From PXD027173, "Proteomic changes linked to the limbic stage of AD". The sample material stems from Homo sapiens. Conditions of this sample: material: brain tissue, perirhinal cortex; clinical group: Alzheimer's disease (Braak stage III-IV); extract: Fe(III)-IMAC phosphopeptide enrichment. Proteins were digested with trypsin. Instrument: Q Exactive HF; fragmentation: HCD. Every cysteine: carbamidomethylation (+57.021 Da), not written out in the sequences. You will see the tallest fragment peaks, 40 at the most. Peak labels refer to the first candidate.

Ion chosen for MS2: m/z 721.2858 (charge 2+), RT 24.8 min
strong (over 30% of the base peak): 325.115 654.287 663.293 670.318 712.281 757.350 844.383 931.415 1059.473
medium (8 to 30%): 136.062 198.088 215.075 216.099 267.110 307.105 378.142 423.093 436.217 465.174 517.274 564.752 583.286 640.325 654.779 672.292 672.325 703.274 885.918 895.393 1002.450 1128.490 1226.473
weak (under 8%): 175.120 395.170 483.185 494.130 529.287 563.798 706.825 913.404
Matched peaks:
175.120	y1
436.217	y4
583.286	y5
670.318	y6
757.350	y7
844.383	y8
931.415	y9
1002.450	y10
1059.473	y11
1226.473	y12
216.099	b2
913.404	y9-H2O
1128.490	y12-H3PO4
564.752	y12-H3PO4++
198.088	b2-H2O
423.093	b4-NH3
494.130	b5-NH3
672.292	precursor-H3PO4++
712.281	precursor-H2O++
Proposed peptide: QSS(ph)GASSSSFSSSR
Certainty: confident
Source protein: ATP-dependent RNA helicase DDX3X (DDX3X, O00571); Position in protein: 604-617; Taxon: Homo sapiens; Order not fixed by the main ion series: Q1-S2